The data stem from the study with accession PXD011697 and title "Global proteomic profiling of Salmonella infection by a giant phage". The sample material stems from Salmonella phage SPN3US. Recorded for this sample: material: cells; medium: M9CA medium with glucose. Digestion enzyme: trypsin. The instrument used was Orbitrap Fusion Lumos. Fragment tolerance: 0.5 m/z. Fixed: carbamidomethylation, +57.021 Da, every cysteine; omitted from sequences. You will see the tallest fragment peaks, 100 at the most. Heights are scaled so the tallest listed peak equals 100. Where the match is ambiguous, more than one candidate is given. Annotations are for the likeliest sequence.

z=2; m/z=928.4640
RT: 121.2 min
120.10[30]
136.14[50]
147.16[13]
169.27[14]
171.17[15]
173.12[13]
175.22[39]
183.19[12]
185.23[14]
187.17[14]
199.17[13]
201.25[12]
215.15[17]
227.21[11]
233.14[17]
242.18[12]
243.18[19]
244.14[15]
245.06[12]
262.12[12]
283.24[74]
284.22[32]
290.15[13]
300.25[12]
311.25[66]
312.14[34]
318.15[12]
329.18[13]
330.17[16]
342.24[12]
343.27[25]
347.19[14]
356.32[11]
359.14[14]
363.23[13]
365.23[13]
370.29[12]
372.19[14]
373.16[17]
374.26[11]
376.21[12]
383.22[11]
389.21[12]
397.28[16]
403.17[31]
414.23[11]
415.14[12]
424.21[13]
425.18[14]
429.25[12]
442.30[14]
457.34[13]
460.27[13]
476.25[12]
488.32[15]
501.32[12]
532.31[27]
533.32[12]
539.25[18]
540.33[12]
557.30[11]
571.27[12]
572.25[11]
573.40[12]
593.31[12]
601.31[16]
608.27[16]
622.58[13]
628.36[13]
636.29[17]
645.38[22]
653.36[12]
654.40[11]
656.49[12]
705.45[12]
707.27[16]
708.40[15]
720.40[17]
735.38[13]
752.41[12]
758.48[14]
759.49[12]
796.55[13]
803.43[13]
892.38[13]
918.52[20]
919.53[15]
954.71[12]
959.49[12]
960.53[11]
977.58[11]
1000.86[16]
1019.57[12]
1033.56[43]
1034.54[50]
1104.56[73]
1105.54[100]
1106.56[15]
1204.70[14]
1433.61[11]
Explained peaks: y(1) +R (175.22); y(2) +D (290.15); y(3) +L (403.17); y(4) +E (532.31); y(5) +L (645.38); y(6) +I (758.48); y(8) +GW[Dioxidation] (1033.56); y(9) +A (1104.56); b(2) +YF (311.25); b(3) +L (424.21); b(4) +D (539.25); b(5) +N (653.36); b(6) +V (752.41); y(5)-NH3 (628.36); y(7)-NH3 (959.49); b(5)-NH3 (636.29); b(6)-NH3 (735.38); a(2) (283.24); imm(F) (120.10); y(4) 13C (533.32)
Best hit: YFLDNVAGW[Dioxidation]ILELDR
Confidence in the match: 90%
Molecular formula: C86H126N20O26
Calculated mass: 1854.9152 Da
Intensity explained: 30%
Measured neutral mass: 1854.913 Da
Order not fixed by the main ion series: Y1-F2, G8-W9